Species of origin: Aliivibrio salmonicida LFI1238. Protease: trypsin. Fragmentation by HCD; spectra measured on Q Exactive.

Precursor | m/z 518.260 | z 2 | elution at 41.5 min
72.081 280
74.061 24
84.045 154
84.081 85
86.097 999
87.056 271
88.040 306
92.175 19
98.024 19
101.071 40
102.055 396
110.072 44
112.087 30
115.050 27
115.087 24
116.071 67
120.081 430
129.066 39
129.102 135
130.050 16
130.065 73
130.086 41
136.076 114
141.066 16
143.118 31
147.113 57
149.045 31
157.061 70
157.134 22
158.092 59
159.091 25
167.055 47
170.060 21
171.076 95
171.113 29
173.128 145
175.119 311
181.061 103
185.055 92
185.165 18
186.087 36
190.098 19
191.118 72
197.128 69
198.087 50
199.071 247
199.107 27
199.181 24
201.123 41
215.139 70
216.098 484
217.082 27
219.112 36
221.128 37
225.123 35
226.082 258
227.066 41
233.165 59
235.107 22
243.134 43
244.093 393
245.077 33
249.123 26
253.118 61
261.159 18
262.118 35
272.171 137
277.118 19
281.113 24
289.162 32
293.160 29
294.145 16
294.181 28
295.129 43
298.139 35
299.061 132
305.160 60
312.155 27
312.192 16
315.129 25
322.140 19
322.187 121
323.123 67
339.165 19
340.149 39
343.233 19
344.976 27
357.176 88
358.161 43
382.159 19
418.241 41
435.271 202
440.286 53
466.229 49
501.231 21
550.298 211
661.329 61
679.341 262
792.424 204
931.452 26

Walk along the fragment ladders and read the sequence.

In neutral form, the 2+ precursor at m/z 518.260 has a mass of 1034.505 Da.

The y ladder begins at 19.018 (water plus a proton) and is read from the C-terminus:
y1 175.119: +156.101 = R
y2 322.187: +147.068 = F
y3 435.271: +113.084 = L/I
y4 550.298: +115.027 = D
y5 679.341: +129.043 = E
y6 792.424: +113.083 = L/I
Last y ion to whole peptide (MH+): 243.09 = a gap consistent with D + Q, or E + N, or G + W

b ions: N-terminus first, starting mass one proton (1.007):
b2 244.093: +243.086 = a gap consistent with D + Q, or E + N, or G + W
b3 357.176: +113.083 = L/I

Together the steps give [gap 243.086]LEDLFR, with each open stretch written as its mass. L = Leu or Ile.

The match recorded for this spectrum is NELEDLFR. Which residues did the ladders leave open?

NE accounts for the 243.086 gap (calc. 243.086).
Total: 1034.503 Da calculated, 1034.505 Da from the precursor.

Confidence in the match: confident, 99%
Interpreted peaks: 84.045 [immonium E-18], 86.097 [immonium L/I], 87.056 [a(1)], 88.040 [immonium D], 102.055 [immonium E], 112.087 [immonium R-17], 120.081 [immonium F], 158.092 [y(1)-17], 175.119 [y(1)], 215.139 [internal EL-28], 216.098 [a(2)], 217.082 [internal ED-28], 225.123 [internal EL-18], 226.082 [b(2)-18], 227.066 [b(2)-17], 233.165 [internal LF-28], 243.134 [internal EL], 244.093 [b(2)], 245.077 [internal ED], 261.159 [internal LF], 305.160 [y(2)-17], 322.187 [y(2)], 339.165 [b(3)-18], 340.149 [b(3)-17], 357.176 [b(3)], 358.161 [internal LED], 418.241 [y(3)-17], 435.271 [y(3)], 550.298 [y(4)], 661.329 [y(5)-18], 679.341 [y(5)], 792.424 [y(6)]